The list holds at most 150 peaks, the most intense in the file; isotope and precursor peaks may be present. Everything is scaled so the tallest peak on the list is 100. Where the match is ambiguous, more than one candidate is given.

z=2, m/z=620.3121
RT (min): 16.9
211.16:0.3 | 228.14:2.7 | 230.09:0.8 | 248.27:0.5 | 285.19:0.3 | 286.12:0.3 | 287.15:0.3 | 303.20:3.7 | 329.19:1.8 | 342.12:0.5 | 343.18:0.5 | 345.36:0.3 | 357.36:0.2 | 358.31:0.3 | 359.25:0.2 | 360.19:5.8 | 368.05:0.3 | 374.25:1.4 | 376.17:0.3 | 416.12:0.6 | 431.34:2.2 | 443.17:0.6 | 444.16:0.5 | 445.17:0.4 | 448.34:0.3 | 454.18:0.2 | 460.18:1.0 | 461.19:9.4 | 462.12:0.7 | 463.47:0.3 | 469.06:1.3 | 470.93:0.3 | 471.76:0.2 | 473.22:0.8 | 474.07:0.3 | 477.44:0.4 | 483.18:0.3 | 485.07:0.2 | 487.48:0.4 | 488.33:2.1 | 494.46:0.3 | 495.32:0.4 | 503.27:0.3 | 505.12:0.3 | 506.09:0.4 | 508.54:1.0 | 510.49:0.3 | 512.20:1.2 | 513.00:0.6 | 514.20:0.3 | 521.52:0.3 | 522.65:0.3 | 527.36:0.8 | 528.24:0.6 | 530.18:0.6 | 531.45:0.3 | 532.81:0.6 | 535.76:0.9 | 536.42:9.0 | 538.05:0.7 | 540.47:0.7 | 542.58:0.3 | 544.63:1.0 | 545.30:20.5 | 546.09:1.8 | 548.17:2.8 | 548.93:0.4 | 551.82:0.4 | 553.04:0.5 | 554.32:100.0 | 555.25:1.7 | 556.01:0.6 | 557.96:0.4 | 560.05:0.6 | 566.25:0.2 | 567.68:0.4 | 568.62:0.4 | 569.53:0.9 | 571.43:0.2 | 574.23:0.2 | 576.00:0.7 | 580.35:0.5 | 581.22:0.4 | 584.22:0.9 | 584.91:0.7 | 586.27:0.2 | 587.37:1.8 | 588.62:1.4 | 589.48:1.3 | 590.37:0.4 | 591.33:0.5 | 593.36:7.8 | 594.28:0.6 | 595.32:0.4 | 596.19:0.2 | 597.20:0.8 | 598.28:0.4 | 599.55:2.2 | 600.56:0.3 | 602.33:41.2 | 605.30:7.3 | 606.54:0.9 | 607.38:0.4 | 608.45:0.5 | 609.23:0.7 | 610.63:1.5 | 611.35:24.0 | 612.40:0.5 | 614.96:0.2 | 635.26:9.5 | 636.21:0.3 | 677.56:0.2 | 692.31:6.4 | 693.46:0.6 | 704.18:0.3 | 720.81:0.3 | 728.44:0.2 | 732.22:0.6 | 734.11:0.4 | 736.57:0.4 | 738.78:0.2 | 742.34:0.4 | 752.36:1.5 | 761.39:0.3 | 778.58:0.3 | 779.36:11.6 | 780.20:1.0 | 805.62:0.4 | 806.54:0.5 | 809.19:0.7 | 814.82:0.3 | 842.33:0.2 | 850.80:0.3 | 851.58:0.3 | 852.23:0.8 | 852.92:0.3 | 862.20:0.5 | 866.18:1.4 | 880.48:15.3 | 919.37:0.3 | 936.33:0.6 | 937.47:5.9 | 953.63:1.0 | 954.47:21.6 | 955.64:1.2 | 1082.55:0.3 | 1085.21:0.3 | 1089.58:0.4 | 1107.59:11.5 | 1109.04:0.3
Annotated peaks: [(303.20, "y2 +K[Acetyl]N"), (360.19, "y3 +G"), (461.19, "y4 +T"), (548.17, "y5 +S"), (605.30, "y6 +G"), (431.34, "b3 +[TMT6plex]-GSG"), (488.33, "b4 +G"), (635.26, "b5 +F"), (692.31, "b6 +G"), (779.36, "b7 +S"), (880.48, "b8 +T"), (937.47, "b9 +G"), (1107.59, "b10 +K[Acetyl]"), (554.32, "b10^2+"), (545.30, "b10-H2O^2+"), (611.35, "parent-H2O^2+"), (462.12, "y4 isotope"), (636.21, "b5 isotope"), (693.46, "b6 isotope"), (780.20, "b7 isotope")]
Proposed sequence: [TMT6plex]-GSGGFGSTGK[Acetyl]N - firm, 99%
Modifications: a TMT 6/10/11-plex tag on the N-terminus and acetylation on K10
Elemental formula: C49[13C]4H83N14[15N]O19
Monoisotopic mass: 1238.6094 Da
Precursor mass error: +0.2 ppm
Intensity explained: 61%
Backbone bonds with an ion: 8 of 10
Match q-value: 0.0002
Source protein: Deoxyuridine 5'-triphosphate nucleotidohydrolase, mitochondrial (DUT, P33316)

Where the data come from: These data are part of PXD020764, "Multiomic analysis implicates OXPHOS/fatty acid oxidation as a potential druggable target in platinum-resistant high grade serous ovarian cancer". The material is from Homo sapiens. Sample conditions: material: cells; health: high grade serous ovarian cancer; extract: acetyl-lysine peptide enrichment (acetylome); multiplexed conditions: cell line pairs (platinum-sensitive and resistant), carboplatin 8 h, 24 h or vehicle, plus bridge channel. Digested with trypsin. MS/MS on Orbitrap Fusion, fragmentation by CID. Fragment tolerance: 0.5 m/z.